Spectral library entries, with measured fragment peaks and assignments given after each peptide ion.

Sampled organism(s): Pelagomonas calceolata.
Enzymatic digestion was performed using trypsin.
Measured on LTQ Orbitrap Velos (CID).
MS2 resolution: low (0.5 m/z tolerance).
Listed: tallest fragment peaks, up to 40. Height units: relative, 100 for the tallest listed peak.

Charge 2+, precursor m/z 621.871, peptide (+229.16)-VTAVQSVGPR
230.1	69	?
301.3	37	a1
312.2	19	y3-NH3
329.3	45	y3 or b1
365.5	17	?
430.4	21	b2
473.4	17	a3
479.5	83	?
501.4	42	b3
519.9	40	?
520.7	52	?
534.1	26	?
569.4	28	?
582.2	21	?
586.4	27	?
588.4	49	?
594.2	16	?
598.0	18	?
630.2	23	?
636.4	17	?
639.7	21	?
723.4	19	?
724.5	20	y7-H2O
728.6	22	b5
743.0	26	?
766.3	33	?
813.5	22	y8
815.9	57	?
851.4	18	?
852.2	100	?
853.6	72	?
855.2	26	?
896.7	20	b7-H2O
914.6	92	y9 or b7
915.6	31	?
1084.7	28	?
1085.7	53	?
1086.7	33	?
1087.7	28	?
1088.7	25	?
Conf.: 99%

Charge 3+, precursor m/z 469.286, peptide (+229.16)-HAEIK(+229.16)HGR
158.2	2	?
175.0	4	y1
230.1	9	?
346.6	3	?
367.2	5	b1
369.2	3	y3
372.8	2	?
383.0	5	?
392.3	3	?
411.2	6	?
416.2	4	?
417.0	9	?
420.3	17	y5^2 or b2-H2O
421.0	5	?
434.3	3	?
436.7	4	?
438.2	3	b2
443.8	5	?
485.0	3	y6^2
518.6	2	?
519.5	21	b5^2
520.3	15	?
521.0	4	?
546.4	3	?
567.2	9	b3
568.3	2	b3 M+1
579.9	6	?
588.0	9	b6^2
588.8	8	?
589.4	8	?
595.5	3	?
602.0	5	?
607.3	4	?
615.1	5	?
615.9	8	?
616.7	17	b7^2
617.5	5	?
623.4	2	?
624.4	27	?
625.6	100	?
Conf.: 99%